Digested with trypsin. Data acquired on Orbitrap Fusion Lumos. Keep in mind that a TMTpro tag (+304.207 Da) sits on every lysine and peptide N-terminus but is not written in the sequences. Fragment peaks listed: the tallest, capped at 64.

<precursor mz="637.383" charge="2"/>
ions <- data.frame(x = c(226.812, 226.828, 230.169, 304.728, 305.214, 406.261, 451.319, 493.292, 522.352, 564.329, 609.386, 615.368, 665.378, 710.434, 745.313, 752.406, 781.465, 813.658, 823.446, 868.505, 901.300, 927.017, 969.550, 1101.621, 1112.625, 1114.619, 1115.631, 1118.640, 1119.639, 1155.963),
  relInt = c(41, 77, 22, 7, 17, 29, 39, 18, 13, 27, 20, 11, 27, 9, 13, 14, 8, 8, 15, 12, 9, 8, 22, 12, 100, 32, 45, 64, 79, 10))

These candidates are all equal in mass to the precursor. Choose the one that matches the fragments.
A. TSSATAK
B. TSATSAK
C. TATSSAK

Candidate B.

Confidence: confident, 99%
Peak assignments: 305.214 is tag ion; 406.261 is b1; 451.319 is y1; 493.292 is b2; 522.352 is y2; 564.329 is b3; 609.386 is y3; 665.378 is b4; 710.434 is y4; 752.406 is b5; 781.465 is y5; 823.446 is b6; 868.505 is y6